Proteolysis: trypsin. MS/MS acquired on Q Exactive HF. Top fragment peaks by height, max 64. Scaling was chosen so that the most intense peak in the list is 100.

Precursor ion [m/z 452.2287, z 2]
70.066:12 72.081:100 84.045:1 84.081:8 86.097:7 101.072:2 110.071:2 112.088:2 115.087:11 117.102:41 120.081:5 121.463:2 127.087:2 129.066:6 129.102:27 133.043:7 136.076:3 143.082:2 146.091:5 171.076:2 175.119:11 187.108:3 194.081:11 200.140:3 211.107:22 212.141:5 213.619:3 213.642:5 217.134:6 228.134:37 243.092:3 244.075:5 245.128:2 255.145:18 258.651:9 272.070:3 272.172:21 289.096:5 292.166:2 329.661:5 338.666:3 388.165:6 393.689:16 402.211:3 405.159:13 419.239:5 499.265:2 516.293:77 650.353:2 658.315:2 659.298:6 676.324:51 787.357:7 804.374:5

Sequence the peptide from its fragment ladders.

The neutral mass calculated from the precursor m/z 452.2287 and charge 2+ is 902.443 Da.

Reading from the C-terminal end, the y series starts at water plus a proton (19.018):
y1 175.119: +156.101 = R
y2 272.172: +97.053 = P
y3 419.239: +147.067 = F
y4 516.293: +97.054 = P
y5 676.324: +160.031 = C(+57.02)
Subtract the last y ion from the whole peptide (MH+): 227.13 = maybe A + R, or L/I + N, or Q + V; order not shown

The b series is read from the N-terminus and starts from a proton (1.007):
b2 228.134: +227.127 = maybe A + R, or L/I + N, or Q + V; order not shown
b3 388.165: +160.031 = C(+57.02)

From these steps alone: <227.127>C[Carbamidomethyl]PFPR.

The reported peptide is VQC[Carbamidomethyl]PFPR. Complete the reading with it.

The gap of 227.127 is VQ, calculated 227.127.
Whole peptide: calculated 902.443 Da, measured 902.443.

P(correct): 99%
Fragment annotation: 72.08 -> imm. V, 516.29 -> y4, 676.32 -> y5, 228.13 -> b2, 211.11 -> b2-NH3, 272.17 -> y2, 255.15 -> y2-NH3, 405.16 -> int. C[Carbamidomethyl]PF, 70.07 -> imm. P, 175.12 -> y1, 258.65 -> y4²⁺, 787.36 -> y6-NH3, 133.04 -> imm. C(cam), 659.30 -> y5-NH3, 217.13 -> int. PF-CO, 388.17 -> b3, 120.08 -> imm. F, 419.24 -> y3, 289.10 -> int. QC[Carbamidomethyl], 338.67 -> y5²⁺, 402.21 -> y3-NH3, 200.14 -> a2, 499.27 -> y4-NH3, 245.13 -> int. PF, 101.07 -> imm. Q, 112.09 -> imm. R-NH3, 84.05 -> imm. Q-NH3